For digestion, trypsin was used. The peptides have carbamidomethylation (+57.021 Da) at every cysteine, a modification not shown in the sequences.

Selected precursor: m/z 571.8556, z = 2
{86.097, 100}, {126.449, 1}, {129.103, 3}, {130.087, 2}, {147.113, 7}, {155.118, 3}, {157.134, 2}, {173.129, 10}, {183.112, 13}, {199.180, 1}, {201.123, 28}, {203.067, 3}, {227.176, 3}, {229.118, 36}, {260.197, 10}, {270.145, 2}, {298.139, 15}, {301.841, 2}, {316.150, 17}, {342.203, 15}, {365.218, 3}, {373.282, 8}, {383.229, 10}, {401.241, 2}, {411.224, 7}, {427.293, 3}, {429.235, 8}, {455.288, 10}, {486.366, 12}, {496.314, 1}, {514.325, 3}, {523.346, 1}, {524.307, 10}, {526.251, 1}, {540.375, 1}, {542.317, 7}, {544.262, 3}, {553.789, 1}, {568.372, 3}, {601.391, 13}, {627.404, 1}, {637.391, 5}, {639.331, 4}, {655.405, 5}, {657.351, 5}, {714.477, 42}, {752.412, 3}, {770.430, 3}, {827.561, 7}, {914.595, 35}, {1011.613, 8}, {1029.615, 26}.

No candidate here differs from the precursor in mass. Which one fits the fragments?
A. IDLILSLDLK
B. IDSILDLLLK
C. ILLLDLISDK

The answer is B. b and y ions that find a matching peak: 9 for A, 15 for B and 4 for C.

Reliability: 0.99
What each peak is:
86.097,imm. L/I
714.477,y6
229.118,b2
914.595,y8
201.123,a2
1029.615,y9
316.150,b3
298.139,b3-18
342.203,internal-ILD
601.391,y5
486.366,y4
455.288,internal-ILDL
524.307,b5-18
260.197,y2
429.235,b4
373.282,y3
1011.613,y9-18
411.224,b4-18
827.561,y7
542.317,b5
147.113,y1
657.351,b6
639.331,b6-18
227.176,internal-IL
770.430,b7
752.412,b7-18
203.067,internal-DS
129.103,y1-18
514.325,a5
401.241,a4
130.087,y1-17
199.180,internal-IL-28